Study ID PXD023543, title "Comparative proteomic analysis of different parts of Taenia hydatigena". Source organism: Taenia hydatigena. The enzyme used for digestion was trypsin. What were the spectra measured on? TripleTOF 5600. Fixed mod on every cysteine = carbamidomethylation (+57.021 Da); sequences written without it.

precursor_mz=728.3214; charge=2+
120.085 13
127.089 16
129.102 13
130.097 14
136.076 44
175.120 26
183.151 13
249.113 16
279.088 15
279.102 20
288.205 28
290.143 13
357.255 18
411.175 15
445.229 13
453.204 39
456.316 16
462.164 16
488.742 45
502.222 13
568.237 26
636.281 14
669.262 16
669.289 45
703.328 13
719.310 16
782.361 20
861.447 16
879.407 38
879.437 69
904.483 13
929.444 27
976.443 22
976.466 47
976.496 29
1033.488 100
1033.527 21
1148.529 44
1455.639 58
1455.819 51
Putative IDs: {"GSYDGPPITDYDR": "almost certain, 99%"}
Mods: none
Mass error: -2.2 ppm
Intensity explained: 48%
Bonds covered: 10 of 12
Measured neutral mass: 1454.628 Da
Order taken from the database: G1-Y3
Ions assigned: Imm-Y = 136.076, y1 = 175.120, y2 = 290.143, y3 = 453.204, b5-H2O = 462.164, y8²⁺ = 488.742, y4 = 568.237, y5 = 669.289, parent-H2O²⁺ = 719.310, y6 = 782.361, y7 = 879.407, y8 = 976.466, y9 = 1033.488, y10 = 1148.529